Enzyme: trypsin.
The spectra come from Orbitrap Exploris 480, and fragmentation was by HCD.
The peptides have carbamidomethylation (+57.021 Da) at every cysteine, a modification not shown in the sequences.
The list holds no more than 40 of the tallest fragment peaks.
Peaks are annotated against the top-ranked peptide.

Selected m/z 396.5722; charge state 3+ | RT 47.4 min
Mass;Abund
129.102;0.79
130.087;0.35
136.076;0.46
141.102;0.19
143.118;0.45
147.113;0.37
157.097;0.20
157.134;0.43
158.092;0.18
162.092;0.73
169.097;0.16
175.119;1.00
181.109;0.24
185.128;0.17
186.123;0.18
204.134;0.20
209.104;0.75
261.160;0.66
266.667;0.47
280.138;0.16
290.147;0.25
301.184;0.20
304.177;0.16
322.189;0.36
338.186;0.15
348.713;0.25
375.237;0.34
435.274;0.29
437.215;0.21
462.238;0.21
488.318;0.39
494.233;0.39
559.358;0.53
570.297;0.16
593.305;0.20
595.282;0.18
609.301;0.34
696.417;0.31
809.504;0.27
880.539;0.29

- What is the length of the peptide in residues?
  Residue count: 11.

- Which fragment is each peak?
  175.119 (y1), 375.237 (y3), 488.318 (y4), 559.358 (y5), 696.417 (y6), 348.713 (y6^2), 809.504 (y7), 880.539 (y8), 158.092 (y1-17), 143.118 (a2), 322.189 (internal-HAL), 435.274 (internal-LHAL)

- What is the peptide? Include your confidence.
  VAHALHALSIR - 99%